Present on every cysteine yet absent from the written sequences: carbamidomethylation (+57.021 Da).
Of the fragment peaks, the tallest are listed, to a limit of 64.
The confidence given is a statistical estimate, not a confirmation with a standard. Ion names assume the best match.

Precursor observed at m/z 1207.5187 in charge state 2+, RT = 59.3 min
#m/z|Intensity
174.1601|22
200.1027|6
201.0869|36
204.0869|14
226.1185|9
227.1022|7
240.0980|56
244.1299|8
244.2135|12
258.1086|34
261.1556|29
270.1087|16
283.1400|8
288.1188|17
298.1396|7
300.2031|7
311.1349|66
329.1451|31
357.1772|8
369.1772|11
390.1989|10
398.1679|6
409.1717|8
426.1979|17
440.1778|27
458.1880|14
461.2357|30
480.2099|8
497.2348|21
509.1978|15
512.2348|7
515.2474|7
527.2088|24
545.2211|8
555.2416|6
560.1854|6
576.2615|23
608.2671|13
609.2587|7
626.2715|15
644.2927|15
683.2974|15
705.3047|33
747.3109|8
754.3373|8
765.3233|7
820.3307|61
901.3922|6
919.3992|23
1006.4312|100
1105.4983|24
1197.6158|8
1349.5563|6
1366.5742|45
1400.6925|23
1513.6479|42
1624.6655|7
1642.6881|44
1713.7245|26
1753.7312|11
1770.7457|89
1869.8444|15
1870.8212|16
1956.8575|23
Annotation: 200.1027 internal-QA | 201.0869 internal-AE | 240.0980 b2-H2O | 244.1299 y2-NH3 | 258.1086 b2 | 261.1556 y2 | 270.1087 internal-AES-H2O | 288.1188 internal-AES | 311.1349 b3-H2O | 329.1451 b3 | 357.1772 internal-VGAE | 390.1989 y3 | 440.1778 b4-H2O | 458.1880 b4 | 461.2357 y4 | 527.2088 b5-H2O | 545.2211 b5 | 576.2615 y5 | 626.2715 b6-H2O | 644.2927 b6 | 683.2974 b7-H2O | 705.3047 y6 | 754.3373 b8-H2O | 820.3307 y7 | 901.3922 b9 | 919.3992 y8 | 1006.4312 y9 | 1105.4983 y10 | 1349.5563 y12-NH3 | 1366.5742 y12 | 1513.6479 y13 | 1624.6655 y14-H2O | 1642.6881 y14 | 1713.7245 y15 | 1753.7312 y16-NH3 | 1770.7457 y16 | 1956.8575 y18
Putative peptide: EQAESVGAEFCTVSVDEDAENK 99%
Modifications: only the fixed ones
Error: +0.0 ppm
Bonds covered: 18 of 21
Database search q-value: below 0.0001
Observed mass: 2413.023 Da
Residues the ladder does not order: E1-Q2, C11-T12, N21-K22

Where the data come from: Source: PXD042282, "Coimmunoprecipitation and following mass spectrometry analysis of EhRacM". In terms of species, the sample is from Entamoeba histolytica HM-1:IMSS. The sample: strain: HM-1:IMSS; material: trophozoites; genotype: empty vector (pEhEx-HA mock); treatment: DSP crosslinking; medium: BIS medium; extract: anti-HA co-immunoprecipitation eluate. The digestion used trypsin. Note that the instrument was Orbitrap Fusion Lumos.